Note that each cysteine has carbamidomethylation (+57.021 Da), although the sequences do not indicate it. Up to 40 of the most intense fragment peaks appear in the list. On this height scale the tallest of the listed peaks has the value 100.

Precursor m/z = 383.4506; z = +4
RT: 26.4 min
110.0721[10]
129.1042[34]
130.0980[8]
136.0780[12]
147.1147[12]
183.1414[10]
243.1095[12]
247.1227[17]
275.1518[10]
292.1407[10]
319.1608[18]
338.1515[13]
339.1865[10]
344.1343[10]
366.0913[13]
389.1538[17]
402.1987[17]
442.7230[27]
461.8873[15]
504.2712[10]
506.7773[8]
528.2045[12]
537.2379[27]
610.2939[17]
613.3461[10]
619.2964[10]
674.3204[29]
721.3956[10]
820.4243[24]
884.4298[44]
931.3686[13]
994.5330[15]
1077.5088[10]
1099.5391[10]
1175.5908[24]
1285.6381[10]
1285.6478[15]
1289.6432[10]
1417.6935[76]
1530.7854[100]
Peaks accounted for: 110.0721 immonium H, 129.1042 y1-H2O, 136.0780 immonium Y, 147.1147 y1, 319.1608 y3, 402.1987 y4-CH4SO, 442.7230 y8^2+, 537.2379 y5, 610.2939 y6-CH4SO, 884.4298 y8, 994.5330 b8, 1175.5908 y10, 1285.6381 y11-H2O, 1417.6935 y12, 1530.7854 parent
Best candidate: LNQYKPIHAM(+15.99)GDK
P(correct): 0.95
Other candidates: none found
PTMs: oxidation on M10 | Formula: C67H107N19O20S | Theoretical neutral mass: 1529.7660 Da | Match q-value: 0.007 | Stretches of unproven order: N2-Q3, Y4-K5, P6-H8, A9-M10, G11-D12

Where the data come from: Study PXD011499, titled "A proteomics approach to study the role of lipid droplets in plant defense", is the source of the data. The sample was sourced from Arabidopsis thaliana. Conditions of this sample: material: leaf lipid droplets. Protein cleavage by trypsin. Instrument used: TripleTOF 5600.